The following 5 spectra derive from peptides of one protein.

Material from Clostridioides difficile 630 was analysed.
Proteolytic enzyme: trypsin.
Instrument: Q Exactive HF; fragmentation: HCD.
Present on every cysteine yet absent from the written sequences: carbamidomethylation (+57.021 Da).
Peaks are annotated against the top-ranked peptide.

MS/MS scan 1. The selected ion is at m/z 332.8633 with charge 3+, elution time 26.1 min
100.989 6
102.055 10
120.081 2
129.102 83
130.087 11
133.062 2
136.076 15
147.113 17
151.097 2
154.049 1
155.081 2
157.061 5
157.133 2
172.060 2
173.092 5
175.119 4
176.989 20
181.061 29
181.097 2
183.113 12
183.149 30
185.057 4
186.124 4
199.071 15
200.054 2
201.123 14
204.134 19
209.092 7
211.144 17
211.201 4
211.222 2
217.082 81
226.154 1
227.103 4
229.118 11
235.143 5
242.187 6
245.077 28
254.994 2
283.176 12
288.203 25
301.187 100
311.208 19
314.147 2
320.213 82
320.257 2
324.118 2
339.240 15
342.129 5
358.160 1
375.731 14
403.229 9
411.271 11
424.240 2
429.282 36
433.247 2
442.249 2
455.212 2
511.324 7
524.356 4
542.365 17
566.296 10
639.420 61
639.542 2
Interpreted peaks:
102.055	imm E
129.102	y1-H2O
130.087	y1-NH3
147.113	y1
151.097	y3(2+)
155.081	internal PG
183.149	internal PI-CO
186.124	y2-H2O
201.123	a2
204.134	y2
209.092	internal EP-H2O
211.144	internal PI
217.082	internal DE-CO
226.154	internal KP
227.103	internal EP
229.118	b2
242.187	internal IK
245.077	internal DE
283.176	y3-H2O
301.187	y3
320.213	y6(2+)
324.118	internal DEP-H2O
339.240	internal PIK
342.129	internal DEP
358.160	b3
375.731	y7-H2O(2+)
411.271	y4-H2O
429.282	y4
433.247	y8-H2O(2+)
442.249	y8(2+)
455.212	b4
542.365	y5
639.420	y6
First choice: LDEPIKPGK - high

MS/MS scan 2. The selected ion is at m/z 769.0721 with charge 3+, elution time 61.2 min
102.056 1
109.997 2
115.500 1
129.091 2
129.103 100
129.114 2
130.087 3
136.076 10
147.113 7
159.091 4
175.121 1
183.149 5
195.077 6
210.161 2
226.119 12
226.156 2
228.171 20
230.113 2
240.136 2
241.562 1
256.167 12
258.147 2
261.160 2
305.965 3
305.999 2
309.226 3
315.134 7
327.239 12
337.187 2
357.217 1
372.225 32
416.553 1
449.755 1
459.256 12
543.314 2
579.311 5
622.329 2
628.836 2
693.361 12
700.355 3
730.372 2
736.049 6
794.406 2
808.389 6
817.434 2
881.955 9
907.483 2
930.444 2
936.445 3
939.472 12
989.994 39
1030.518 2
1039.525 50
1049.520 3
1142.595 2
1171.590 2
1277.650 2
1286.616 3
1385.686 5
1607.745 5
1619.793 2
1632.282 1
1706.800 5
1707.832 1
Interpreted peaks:
102.056	imm E
129.103	y1-H2O
129.114	imm R
130.087	y1-NH3
136.076	imm Y
147.113	y1
210.161	b2-H2O
226.119	internal PQ
228.171	b2
258.147	y2-NH3
309.226	b3-H2O
327.239	b3
372.225	y3
459.256	y4
543.314	b5
579.311	b10(2+)
622.329	y5
693.361	y6
736.049	y19(3+)
808.389	y7
817.434	y14(2+)
881.955	y15(2+)
936.445	y8
939.472	y16(2+)
989.994	y17(2+)
1030.518	y18-H2O(2+)
1039.525	y18(2+)
1049.520	y9
1277.650	y11
First choice: VKVTDEVTREVLQDAYSPQK - high

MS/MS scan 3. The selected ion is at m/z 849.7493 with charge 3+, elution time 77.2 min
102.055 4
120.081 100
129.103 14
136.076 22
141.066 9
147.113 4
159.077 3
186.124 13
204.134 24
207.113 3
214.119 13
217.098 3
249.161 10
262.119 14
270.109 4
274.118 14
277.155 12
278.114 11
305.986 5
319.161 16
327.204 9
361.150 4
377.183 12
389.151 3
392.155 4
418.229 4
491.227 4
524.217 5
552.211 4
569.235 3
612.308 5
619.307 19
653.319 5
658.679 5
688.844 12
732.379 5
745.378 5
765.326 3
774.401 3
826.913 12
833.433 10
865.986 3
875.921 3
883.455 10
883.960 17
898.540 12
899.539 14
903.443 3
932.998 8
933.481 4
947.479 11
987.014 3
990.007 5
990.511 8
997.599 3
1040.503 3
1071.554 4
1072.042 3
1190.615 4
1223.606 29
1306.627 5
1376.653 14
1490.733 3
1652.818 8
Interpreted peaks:
120.081	imm F
129.103	y1-H2O
136.076	imm Y
147.113	y1
186.124	y2-H2O
204.134	y2
214.119	internal NV
249.161	internal IY-CO
262.119	internal FN
274.118	b3-H2O
277.155	internal IY
278.114	internal NY
319.161	y3
327.204	internal NVI
377.183	internal YNV
389.151	b4-NH3
392.155	internal NYN
418.229	y4
491.227	internal NYNV
552.211	b5-NH3
569.235	b5
619.307	y6
653.319	y12(2+)
688.844	y13(2+)
732.379	y7
745.378	y14(2+)
765.326	b7-NH3
826.913	y15(2+)
833.433	y8
883.455	y16(2+)
883.960	y16(2+)+i
932.998	y17(2+)
947.479	y9
990.007	y18(2+)
990.511	y18(2+)+i
1071.554	y19(2+)
1190.615	y11
1376.653	y13
1652.818	y15
First choice: GSFNYNVIYIADDKNTISNVDGK - high

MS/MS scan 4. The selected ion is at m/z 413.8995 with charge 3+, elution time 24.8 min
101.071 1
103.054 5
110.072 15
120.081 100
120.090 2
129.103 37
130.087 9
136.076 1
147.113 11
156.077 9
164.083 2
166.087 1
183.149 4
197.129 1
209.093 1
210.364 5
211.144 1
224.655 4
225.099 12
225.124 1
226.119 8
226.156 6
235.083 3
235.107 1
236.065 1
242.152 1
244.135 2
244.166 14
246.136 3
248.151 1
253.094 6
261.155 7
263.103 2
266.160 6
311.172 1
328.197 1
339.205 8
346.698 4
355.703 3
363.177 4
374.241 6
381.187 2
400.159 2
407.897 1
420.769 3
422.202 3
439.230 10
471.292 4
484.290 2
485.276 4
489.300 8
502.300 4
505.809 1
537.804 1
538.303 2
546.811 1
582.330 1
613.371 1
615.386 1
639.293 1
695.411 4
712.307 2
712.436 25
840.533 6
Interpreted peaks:
101.071	imm Q
110.072	imm H
120.081	imm F
129.103	y1-H2O
130.087	y1-NH3
147.113	y1
183.149	internal PI-CO
211.144	internal PI
225.099	internal DH-CO
226.156	internal KP
235.107	a2
242.152	internal IQ
253.094	internal DH
261.155	y2
263.103	b2
266.160	internal HK
339.205	internal PIQ
374.241	y3
381.187	internal DHK
400.159	b3
407.897	p-H2O(3+)
420.769	y7(2+)
484.290	y4-H2O
485.276	y4-NH3
489.300	y8(2+)
502.300	y4
537.804	y9-H2O(2+)
538.303	y9-NH3(2+)
546.811	y9(2+)
615.386	y5
695.411	y6-NH3
712.436	y6
840.533	y7
First choice: FDHKPIQLNK - high

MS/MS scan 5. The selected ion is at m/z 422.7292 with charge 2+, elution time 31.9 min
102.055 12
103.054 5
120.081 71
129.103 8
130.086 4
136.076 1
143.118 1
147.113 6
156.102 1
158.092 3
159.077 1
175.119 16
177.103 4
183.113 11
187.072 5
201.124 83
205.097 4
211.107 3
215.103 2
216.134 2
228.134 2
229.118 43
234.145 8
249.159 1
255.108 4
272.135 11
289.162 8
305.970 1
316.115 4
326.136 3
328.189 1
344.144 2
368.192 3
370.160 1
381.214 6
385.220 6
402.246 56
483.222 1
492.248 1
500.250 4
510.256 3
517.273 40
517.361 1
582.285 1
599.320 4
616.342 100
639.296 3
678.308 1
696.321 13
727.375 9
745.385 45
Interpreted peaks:
102.055	imm E
158.092	y1-NH3
175.119	y1
201.124	a2
211.107	b2-H2O
215.103	internal VD
228.134	internal LN
229.118	b2
272.135	y2-NH3
289.162	y2
326.136	internal EVD-H2O
328.189	b3
344.144	internal EVD
385.220	y3-NH3
402.246	y3
500.250	y4-NH3
517.273	y4
599.320	y5-NH3
616.342	y5
727.375	y6-H2O
745.385	y6
First choice: VEVDLNR - high

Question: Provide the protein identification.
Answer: Spore coat protein (sipL, Q181G7).

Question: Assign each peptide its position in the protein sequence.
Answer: GSFNYNVIYIADDKNTISNVDGK (62-84), VKVTDEVTREVLQDAYSPQK (284-303), FDHKPIQLNK (307-316), VEVDLNR (416-422), LDEPIKPGK (496-504).

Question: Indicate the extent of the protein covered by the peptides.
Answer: 13% of the protein: 69 of 516 residues.